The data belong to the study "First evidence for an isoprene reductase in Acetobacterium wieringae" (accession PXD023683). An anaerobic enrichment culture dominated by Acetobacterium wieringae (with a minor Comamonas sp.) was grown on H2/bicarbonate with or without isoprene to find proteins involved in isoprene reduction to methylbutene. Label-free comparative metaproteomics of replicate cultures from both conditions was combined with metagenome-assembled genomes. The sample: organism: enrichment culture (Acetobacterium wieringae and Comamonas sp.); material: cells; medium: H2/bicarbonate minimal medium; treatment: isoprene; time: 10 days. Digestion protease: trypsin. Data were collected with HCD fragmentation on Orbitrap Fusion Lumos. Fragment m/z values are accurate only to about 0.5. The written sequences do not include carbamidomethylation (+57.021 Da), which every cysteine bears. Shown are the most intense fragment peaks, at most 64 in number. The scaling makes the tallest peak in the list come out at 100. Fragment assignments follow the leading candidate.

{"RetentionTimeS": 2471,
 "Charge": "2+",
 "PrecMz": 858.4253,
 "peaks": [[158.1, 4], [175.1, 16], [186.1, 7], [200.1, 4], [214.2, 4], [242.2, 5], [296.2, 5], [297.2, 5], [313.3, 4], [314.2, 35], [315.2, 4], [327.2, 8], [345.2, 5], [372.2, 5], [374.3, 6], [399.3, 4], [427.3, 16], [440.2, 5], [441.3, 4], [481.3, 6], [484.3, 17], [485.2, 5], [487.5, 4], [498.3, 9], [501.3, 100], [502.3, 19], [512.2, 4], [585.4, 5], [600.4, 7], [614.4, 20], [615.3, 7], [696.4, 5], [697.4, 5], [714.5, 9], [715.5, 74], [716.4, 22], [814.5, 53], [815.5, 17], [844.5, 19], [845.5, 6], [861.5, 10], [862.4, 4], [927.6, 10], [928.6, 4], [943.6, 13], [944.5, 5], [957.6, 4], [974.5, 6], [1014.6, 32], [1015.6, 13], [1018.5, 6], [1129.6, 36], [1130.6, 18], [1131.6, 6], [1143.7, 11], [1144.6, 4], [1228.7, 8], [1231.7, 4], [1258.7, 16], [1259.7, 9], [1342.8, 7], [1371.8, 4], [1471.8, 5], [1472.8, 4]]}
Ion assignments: 158.1 y1-NH3 | 175.1 y1 | 327.2 b3-H2O | 345.2 b3 | 374.3 y3 | 440.2 b4-H2O | 487.5 y4 | 600.4 y5 | 715.5 y6 | 716.4 y6 M+1 | 844.5 y7 | 845.5 y7 M+1 | 943.6 y8 | 944.5 y8 M+1 | 1014.6 y9 | 1015.6 y9 M+1 | 1143.7 y10 | 1144.6 y10 M+1 | 1258.7 y11 | 1259.7 y11 M+1 | 1342.8 b12 | 1371.8 y12
Hits: {"ETNLDEAVEDLIAQR": 0.99}
Chemical formula: C71H118N20O29 | Calculated mass: 1714.8374 Da | Share of listed intensity explained: 36% | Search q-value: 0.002